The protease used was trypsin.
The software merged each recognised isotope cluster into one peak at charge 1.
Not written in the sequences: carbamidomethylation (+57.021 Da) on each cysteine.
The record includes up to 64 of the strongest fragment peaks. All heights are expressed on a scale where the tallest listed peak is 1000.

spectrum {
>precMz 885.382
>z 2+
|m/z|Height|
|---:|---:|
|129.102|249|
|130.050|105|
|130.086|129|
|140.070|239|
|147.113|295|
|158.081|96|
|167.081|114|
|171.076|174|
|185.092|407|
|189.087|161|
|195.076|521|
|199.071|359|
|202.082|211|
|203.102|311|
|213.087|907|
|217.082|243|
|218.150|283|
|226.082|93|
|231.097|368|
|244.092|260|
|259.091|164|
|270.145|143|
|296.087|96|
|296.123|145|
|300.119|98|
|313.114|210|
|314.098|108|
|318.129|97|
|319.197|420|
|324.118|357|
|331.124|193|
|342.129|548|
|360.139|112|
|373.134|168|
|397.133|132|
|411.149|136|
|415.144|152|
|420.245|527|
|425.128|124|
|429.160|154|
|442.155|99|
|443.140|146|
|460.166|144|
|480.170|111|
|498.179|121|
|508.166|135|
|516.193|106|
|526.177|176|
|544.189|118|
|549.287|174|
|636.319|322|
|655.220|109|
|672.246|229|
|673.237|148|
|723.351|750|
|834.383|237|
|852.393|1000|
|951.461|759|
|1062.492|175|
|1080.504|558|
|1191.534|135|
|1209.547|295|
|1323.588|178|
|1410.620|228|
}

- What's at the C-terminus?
  Lysine [K].

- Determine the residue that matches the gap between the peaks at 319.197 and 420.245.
  Spacing 101.048 -> threonine (T), residue mass 101.048.

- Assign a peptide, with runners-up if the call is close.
  ETESNEEVESSETTAK [very strong]

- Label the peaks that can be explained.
  129.102 is y1-18, 130.086 is y1-17, 147.113 is y1, 189.087 is internal ES-28, 199.071 is internal ES-18, 202.082 is internal SN, 203.102 is a2, 213.087 is b2-18, 217.082 is internal ES, 218.150 is y2, 226.082 is internal NE-18, 231.097 is b2, 244.092 is internal NE, 259.091 is internal EE, 300.119 is internal TES-18, 313.114 is internal ESN-18, 318.129 is internal TES, 319.197 is y3, 331.124 is internal ESN, 342.129 is b3-18, 360.139 is b3, 373.134 is internal NEE, 420.245 is y4, 429.160 is b4-18, 460.166 is internal ESNE, 544.189 is b5-17, 549.287 is y5, 636.319 is y6, 672.246 is b6-18, 723.351 is y7, 834.383 is y8-18, 852.393 is y8, 951.461 is y9, 1062.492 is y10-18, 1080.504 is y10, 1191.534 is y11-18, 1209.547 is y11, 1323.588 is y12, 1410.620 is y13

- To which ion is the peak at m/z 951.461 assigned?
  The peak at m/z 951.461 is assigned to y9, which represents the last 9 residues (VESSETTAK), charge 1+.

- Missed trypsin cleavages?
  Zero missed sites.